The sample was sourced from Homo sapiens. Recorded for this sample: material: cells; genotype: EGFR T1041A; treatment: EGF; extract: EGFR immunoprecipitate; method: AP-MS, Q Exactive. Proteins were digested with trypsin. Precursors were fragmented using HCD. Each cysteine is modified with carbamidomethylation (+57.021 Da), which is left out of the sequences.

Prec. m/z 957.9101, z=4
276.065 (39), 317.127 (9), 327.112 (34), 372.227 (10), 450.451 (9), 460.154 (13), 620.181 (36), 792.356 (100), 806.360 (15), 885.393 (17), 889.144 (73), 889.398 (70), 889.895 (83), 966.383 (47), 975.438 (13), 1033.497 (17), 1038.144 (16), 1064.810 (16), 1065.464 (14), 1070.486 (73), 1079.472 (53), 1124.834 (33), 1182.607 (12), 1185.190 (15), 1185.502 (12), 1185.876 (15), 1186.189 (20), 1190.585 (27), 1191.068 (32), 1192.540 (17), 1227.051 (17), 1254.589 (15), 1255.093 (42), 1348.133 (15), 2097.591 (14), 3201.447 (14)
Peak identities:
806.360 → y7
966.383 → y8 +C
1079.472 → y9 +I
1192.540 → y10 +I
1190.585 → y20^2
1254.589 → y22^2 +GA
1038.144 → y27^3
1070.486 → y28^3 +P
1185.190 → y31^3 +PSC
889.144 → y31^4
276.065 → b2 +CD
460.154 → b4 +PS
620.181 → b5 +C
889.398 → y31^4 M+1
1255.093 → y22^2 M+1
Candidate: CDPSCPNGSCWGAGEENCQKLTKIICAQQCSGR
Reliability: 90%
Other candidates: none in contention
Modifications: only the fixed ones; Formula: C151H242N50O55S6; Calculated monoisotopic mass: 3827.6001 Da; Mass error: +2.9 ppm; Share of listed intensity explained: 52%; Backbone bonds with an ion: 10 of 32; Organism: Homo sapiens; Neutral mass: 3827.611 Da; Order not shown by the fragments: C1-D2, P3-S4, N7-W11, G12-A13, G14-K23, A27-R33